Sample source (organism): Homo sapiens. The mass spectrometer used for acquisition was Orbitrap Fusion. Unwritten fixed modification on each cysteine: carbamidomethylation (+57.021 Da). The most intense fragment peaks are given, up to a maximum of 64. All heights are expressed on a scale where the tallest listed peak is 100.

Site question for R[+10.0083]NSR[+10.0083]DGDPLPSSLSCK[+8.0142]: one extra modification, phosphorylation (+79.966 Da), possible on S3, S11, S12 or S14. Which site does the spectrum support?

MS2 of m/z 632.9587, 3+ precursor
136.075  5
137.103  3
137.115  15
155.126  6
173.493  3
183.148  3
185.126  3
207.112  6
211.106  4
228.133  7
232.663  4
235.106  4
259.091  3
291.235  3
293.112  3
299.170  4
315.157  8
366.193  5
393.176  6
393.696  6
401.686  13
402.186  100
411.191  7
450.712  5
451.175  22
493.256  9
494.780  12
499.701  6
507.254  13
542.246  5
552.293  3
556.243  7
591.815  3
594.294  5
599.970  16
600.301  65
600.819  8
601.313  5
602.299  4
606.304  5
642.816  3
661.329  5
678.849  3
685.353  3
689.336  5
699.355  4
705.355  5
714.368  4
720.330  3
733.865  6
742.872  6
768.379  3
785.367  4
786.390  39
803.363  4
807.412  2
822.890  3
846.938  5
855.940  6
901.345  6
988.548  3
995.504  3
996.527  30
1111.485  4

The evidence from b7++ at 451.175, y7 at 786.390 and y9 at 996.527 fits S3 and not S11. For b7++ at 451.175, y7 at 786.390 and y9 at 996.527, S3 gives a match and placement on S12 gives none. Judged by b7++ at 451.175, y7 at 786.390 and y9 at 996.527, the fit is to S3 and not to S14. Site: S3. Peptide: R[+10.0083]NS[+79.9663]R[+10.0083]DGDPLPSSLSCK[+8.0142].

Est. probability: 0.99
Labelled peaks: 137.115 is y1-H2O, 155.126 is y1, 315.157 is y2, 393.696 is y7++, 402.186 is y3, 450.712 is b8-H3PO4++, 451.175 is b7++, 499.701 is b8++, 507.254 is b9-H3PO4++, 556.243 is b9++, 600.301 is p-H3PO4+++, 602.299 is y5, 642.816 is b12-H3PO4++, 689.336 is y6, 699.355 is b13-H3PO4++, 742.872 is b14-H3PO4++, 768.379 is y7-H2O, 786.390 is y7, 803.363 is b7-H3PO4, 822.890 is b15-H3PO4++, 901.345 is b7, 996.527 is y9, 1111.485 is b9